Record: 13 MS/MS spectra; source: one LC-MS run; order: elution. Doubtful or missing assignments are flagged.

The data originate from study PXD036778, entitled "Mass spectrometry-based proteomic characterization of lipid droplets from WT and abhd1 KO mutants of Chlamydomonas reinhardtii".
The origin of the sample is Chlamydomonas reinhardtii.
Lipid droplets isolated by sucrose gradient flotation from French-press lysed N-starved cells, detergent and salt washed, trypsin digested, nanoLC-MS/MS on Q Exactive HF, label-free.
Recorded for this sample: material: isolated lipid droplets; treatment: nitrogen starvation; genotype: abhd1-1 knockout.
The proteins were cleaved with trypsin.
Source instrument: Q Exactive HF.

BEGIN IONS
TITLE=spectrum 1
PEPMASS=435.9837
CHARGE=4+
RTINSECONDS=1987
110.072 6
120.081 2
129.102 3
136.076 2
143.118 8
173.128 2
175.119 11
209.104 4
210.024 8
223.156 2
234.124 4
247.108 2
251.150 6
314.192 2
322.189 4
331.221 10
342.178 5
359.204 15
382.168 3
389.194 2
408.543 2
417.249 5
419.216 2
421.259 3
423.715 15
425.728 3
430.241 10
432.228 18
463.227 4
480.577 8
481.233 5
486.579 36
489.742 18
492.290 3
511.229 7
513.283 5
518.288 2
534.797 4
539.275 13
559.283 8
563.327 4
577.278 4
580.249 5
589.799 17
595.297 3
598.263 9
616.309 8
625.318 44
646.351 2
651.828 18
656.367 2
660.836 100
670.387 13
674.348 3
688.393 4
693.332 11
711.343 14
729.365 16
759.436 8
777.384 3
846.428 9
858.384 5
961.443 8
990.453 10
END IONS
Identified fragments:
175.119 → y1
331.221 → y2
432.228 → y6^2
489.742 → y7^2
539.275 → y8^2
589.799 → y9^2
625.318 → y10^2
660.836 → y11^2
729.365 → y12^2
486.579 → y12^3
421.259 → b4
492.290 → b5
563.327 → b6
314.192 → y2-17
846.428 → y6-17
423.715 → y6-17^2
961.443 → y7-17
481.233 → y7-17^2
616.309 → y10-18^2
651.828 → y11-18^2
143.118 → a2
209.104 → int. HA
223.156 → int. IH-28
251.150 → int. IH
322.189 → int. IHA
110.072 → Imm-H
Best hit: AVIHAATVDW[+31.9898]AKDRR (85%); alternatively anything else (15%)

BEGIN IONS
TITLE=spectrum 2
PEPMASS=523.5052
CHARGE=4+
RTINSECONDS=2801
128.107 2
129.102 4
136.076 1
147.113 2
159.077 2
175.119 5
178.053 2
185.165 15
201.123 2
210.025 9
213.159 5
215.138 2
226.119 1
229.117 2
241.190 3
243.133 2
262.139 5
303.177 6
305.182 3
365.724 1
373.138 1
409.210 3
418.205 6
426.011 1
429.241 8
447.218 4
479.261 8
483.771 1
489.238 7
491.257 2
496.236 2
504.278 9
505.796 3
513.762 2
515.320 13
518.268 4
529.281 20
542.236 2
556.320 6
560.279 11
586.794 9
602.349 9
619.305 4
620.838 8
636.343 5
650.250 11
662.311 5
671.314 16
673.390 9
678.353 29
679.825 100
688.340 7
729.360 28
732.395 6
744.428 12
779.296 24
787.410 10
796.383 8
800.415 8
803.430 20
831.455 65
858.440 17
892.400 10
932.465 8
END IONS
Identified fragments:
175.119 → y1
303.177 → y3
418.205 → y4
489.238 → y5
560.279 → y6
688.340 → y7
787.410 → y8
858.440 → y9
529.281 → y11^2
586.794 → y12^2
679.825 → y14^2
229.117 → b2
671.314 → y7-17
201.123 → a2
Best hit: VETTTEADADAKAVQAADAGR picked at isotope +1 (99%)

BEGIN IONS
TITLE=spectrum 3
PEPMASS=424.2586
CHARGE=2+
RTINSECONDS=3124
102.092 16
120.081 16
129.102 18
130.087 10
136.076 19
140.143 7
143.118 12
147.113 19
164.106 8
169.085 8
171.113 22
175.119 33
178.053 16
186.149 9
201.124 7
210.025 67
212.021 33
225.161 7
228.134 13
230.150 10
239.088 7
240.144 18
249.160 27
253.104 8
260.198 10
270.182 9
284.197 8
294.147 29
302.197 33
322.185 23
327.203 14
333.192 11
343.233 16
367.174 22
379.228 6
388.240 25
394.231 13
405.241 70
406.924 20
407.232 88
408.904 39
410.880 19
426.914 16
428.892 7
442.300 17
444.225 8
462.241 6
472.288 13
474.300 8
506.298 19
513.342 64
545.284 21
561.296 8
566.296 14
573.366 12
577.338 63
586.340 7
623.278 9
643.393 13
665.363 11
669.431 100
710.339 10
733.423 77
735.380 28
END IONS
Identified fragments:
147.113 → y1
294.147 → y2
407.232 → y3
506.298 → y4
577.338 → y5
733.423 → y7
171.113 → b2
270.182 → b3
129.102 → y1-18
130.087 → y1-17
230.150 → y2-64
343.233 → y3-64
442.300 → y4-64
513.342 → y5-64
669.431 → y7-64
143.118 → a2
228.134 → int. GVA
284.197 → int. AVL
327.203 → int. GVAV
Best hit: IGVAVLM[+15.9949]K picked at isotope +1 (99%)

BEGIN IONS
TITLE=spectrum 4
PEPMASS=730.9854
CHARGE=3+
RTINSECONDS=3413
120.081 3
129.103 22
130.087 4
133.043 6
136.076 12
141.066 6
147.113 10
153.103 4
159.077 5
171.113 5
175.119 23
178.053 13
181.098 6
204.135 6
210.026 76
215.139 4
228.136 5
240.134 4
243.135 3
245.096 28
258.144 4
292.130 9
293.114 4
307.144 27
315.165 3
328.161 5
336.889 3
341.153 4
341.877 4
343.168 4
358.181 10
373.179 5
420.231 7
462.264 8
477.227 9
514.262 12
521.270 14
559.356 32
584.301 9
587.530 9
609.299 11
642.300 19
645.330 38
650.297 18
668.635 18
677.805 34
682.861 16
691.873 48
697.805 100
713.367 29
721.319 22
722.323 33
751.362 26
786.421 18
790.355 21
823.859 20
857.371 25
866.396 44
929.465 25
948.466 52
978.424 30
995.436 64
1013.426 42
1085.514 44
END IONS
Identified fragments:
147.113 → y1
307.144 → y2
420.231 → y3
521.270 → y4
751.362 → y6
866.396 → y7
995.436 → y8
677.805 → y11^2
823.859 → y13^2
668.635 → y16^3
129.103 → y1-18
130.087 → y1-17
978.424 → y8-17
1013.426 → b17-18^2
159.077 → a2
358.181 → int. PM[+15.9949]L
133.043 → Imm-C(cam)
136.076 → Imm-Y
Best hit: ADPM[+15.9949]LYEAC[+57.0215]KEDTETLC[+57.0215]K picked at isotope +1 (98%)

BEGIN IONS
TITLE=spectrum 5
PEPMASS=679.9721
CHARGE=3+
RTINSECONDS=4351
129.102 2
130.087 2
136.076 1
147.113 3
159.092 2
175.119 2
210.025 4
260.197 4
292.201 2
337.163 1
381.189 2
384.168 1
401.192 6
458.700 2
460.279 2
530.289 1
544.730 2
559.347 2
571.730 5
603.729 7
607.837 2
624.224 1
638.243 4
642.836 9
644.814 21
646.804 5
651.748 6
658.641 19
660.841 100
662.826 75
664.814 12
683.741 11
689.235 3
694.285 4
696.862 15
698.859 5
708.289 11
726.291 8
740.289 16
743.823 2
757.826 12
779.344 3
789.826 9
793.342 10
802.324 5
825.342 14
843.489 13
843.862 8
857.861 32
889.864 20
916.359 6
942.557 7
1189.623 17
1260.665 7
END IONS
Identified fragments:
147.113 → y1
260.197 → y2
460.279 → y4
559.347 → y5
740.289 → b12^2
789.826 → b13^2
825.342 → b14^2
889.864 → b15^2
129.102 → y1-18
130.087 → y1-17
Best hit: [+27.9949]-MDNSRDLNMDC[+57.0215]VVAEIK (30%); alternatively MDNS[+27.9949]RDLNMDC[+57.0215]VVAEIK (5%); alternatively anything else (65%)

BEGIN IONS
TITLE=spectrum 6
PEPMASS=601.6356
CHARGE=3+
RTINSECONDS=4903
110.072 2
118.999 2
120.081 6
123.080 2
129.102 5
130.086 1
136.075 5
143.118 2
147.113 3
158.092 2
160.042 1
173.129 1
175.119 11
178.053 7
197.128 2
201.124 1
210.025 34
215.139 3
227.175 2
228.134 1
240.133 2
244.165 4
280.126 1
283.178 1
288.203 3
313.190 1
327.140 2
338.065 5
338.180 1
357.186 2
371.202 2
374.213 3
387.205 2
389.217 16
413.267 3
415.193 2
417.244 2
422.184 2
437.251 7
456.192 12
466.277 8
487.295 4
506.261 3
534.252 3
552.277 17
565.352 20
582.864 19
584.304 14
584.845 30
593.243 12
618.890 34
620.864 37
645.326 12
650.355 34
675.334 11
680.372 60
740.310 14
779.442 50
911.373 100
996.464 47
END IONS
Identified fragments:
147.113 → y1
466.277 → y3
565.352 → y4
283.178 → y4^2
680.372 → y5
779.442 → y6
593.243 → b6
740.310 → b7
911.373 → b9
456.192 → b9^2
129.102 → y1-18
130.086 → y1-17
120.081 → Imm-F
136.075 → Imm-Y
Best hit: GGGDRQFNGLVDVYRK and a sodium ion in place of a proton (+21.982 Da), position not fixed by the fragments (90%)

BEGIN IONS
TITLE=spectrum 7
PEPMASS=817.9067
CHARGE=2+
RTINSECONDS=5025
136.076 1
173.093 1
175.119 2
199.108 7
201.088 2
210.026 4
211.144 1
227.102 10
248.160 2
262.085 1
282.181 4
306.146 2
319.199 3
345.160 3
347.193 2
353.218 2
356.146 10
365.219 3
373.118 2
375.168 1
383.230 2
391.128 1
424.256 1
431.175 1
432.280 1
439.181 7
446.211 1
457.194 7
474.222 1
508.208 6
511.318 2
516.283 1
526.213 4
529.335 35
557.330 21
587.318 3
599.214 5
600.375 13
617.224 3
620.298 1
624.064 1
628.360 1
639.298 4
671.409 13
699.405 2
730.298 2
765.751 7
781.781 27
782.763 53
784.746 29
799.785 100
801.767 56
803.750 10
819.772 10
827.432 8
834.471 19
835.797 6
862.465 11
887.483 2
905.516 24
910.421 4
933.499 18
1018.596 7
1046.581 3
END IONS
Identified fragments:
248.160 → y2
319.199 → y3
432.280 → y4
529.335 → y5
600.375 → y6
671.409 → y7
834.471 → y8
905.516 → y9
1018.596 → y10
227.102 → b2
356.146 → b3
457.194 → b4
617.224 → b5
511.318 → y5-18
439.181 → b4-18
599.214 → b5-18
199.108 → a2
282.181 → int. APL
306.146 → int. AYA
345.160 → int. C[+57.0215]LA
353.218 → int. AAPL
373.118 → int. ETC[+57.0215]-18
375.168 → int. TC[+57.0215]L
383.230 → int. PLAT
391.128 → int. ETC[+57.0215]
446.211 → int. TC[+57.0215]LA
136.076 → Imm-Y
Best hit: [+26.0157]-AEETC[+57.0215]LAYAAPLATK (90%)

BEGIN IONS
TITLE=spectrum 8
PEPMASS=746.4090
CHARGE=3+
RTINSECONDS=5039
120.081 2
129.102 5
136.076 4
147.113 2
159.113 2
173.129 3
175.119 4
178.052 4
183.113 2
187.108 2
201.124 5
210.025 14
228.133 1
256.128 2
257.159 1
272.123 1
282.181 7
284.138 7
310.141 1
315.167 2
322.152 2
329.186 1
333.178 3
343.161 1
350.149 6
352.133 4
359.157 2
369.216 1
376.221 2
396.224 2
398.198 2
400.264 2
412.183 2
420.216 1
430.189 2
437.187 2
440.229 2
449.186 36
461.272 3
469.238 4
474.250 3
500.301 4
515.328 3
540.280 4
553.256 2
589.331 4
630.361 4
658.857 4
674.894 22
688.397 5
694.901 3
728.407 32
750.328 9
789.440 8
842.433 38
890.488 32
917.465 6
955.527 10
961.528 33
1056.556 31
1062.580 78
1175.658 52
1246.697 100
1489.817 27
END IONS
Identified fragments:
147.113 → y1
333.178 → y3
461.272 → y4
589.331 → y5
688.397 → y6
789.440 → y7
890.488 → y8
961.528 → y9
1062.580 → y10
1175.658 → y11
1246.697 → y12
1489.817 → y15
201.124 → b2
474.250 → b5
129.102 → y1-18
315.167 → y3-18
183.113 → b2-18
282.181 → b3-18
369.216 → b4-18
173.129 → a2
159.113 → int. SV-28
187.108 → int. SV
228.133 → int. VQ
257.159 → int. QK
Best hit: LSVSSTTASGVALTATTVQKADK picked at isotope +1 (99%)

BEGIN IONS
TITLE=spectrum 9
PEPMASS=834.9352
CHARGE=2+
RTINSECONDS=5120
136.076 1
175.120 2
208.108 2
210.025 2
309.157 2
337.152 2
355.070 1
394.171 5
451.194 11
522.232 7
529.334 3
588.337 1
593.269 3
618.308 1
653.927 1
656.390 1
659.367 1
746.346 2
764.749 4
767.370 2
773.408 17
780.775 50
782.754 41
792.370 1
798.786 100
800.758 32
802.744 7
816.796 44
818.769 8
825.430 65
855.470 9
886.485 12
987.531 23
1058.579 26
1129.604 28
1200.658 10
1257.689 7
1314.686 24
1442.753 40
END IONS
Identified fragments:
175.120 → y1
588.337 → y5
659.367 → y6
773.408 → y8
886.485 → y9
987.531 → y10
1058.579 → y11
1129.604 → y12
1200.658 → y13
1257.689 → y14
1314.686 → y15
1442.753 → y17
208.108 → b2-18
337.152 → b4-17
394.171 → b5-17
451.194 → b6-17
522.232 → b7-17
593.269 → b8-17
825.430 → p-18^2
Best hit: QPGAGGAAATLGGAGWAVR picked at isotope +1 (99%)

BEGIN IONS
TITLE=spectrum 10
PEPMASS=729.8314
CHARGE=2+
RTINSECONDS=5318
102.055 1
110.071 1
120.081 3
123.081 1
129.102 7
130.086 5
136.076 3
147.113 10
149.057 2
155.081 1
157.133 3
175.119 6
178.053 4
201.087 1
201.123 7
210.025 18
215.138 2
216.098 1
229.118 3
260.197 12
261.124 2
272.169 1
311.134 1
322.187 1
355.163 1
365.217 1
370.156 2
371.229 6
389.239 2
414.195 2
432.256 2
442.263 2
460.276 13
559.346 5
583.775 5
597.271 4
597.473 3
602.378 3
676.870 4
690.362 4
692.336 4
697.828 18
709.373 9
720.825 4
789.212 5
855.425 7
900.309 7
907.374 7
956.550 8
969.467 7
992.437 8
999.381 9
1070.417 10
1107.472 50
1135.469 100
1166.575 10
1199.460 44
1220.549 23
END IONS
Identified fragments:
147.113 → y1
260.197 → y2
389.239 → y3
460.276 → y4
559.346 → y5
969.467 → y8
229.118 → b2
900.309 → b7
999.381 → b8
1070.417 → b9
1199.460 → b10
129.102 → y1-18
130.086 → y1-17
371.229 → y3-18
442.263 → y4-18
1135.469 → b10-64
201.123 → a2
697.828 → p-64^2
720.825 → p-18^2
102.055 → Imm-E
Best hit: DLNM[+15.9949]DC[+57.0215]IVAEIK plus a sodium ion in place of a proton (+21.982 Da), site not determined (90%)

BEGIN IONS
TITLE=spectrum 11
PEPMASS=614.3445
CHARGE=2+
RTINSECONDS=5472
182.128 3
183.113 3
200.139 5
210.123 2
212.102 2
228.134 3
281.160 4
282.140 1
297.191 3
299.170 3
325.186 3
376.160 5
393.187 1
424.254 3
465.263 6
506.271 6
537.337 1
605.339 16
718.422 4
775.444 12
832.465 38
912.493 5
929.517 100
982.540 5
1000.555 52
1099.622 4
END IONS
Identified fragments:
393.187 → y2
506.271 → y3
605.339 → y4
718.422 → y5
775.444 → y6
832.465 → y7
929.517 → y8
465.263 → y8^2
1000.555 → y9
1099.622 → y10
228.134 → b2
299.170 → b3
376.160 → y2-17
912.493 → y8-17
210.123 → b2-18
281.160 → b3-18
200.139 → a2
212.102 → int. PGG
325.186 → int. VAPG
424.254 → int. PGGIV
537.337 → int. PGGIVI
Best hit: QVAPGGIVIW[+31.9898]R (90%)

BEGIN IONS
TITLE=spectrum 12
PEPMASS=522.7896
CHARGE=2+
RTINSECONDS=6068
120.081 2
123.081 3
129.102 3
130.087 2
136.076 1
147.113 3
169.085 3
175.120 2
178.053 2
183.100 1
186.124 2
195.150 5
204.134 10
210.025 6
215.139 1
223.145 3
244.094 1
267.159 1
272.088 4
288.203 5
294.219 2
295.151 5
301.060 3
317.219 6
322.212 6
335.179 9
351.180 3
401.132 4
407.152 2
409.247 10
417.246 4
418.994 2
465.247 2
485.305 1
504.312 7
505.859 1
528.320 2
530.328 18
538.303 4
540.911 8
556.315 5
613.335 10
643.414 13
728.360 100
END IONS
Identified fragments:
147.113 → y1
204.134 → y2
317.219 → y3
223.145 → b2
322.212 → b3
409.247 → b4
556.315 → b5
613.335 → b6
728.360 → b7
129.102 → y1-18
130.087 → y1-17
186.124 → y2-18
538.303 → b5-18
195.150 → a2
294.219 → a3
528.320 → a5
120.081 → Imm-F
Best hit: [+26.0157]-PVVSFGDIGK (90%)

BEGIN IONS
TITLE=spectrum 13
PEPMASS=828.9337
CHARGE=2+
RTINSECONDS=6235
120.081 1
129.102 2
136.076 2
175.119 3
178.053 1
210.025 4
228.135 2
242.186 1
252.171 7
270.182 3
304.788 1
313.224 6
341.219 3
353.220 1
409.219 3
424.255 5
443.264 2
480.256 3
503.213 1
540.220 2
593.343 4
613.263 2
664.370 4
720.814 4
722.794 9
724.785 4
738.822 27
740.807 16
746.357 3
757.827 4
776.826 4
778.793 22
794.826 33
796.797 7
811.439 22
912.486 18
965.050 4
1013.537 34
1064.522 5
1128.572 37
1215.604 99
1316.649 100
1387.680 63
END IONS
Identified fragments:
175.119 → y1
409.219 → y3
480.256 → y4
593.343 → y5
664.370 → y6
811.439 → y7
912.486 → y8
1013.537 → y9
1128.572 → y10
1215.604 → y11
1316.649 → y12
1387.680 → y13
270.182 → b2
341.219 → b3
1064.522 → b10
252.171 → b2-18
424.255 → b4-18
129.102 → a1
242.186 → a2
313.224 → a3
120.081 → Imm-F
136.076 → Imm-Y
Best hit: K[+27.9949]LATSDTTFALAYAR (70%); alternatively [+27.9949]-KLATSDTTFALAYAR (15%); alternatively anything else (15%)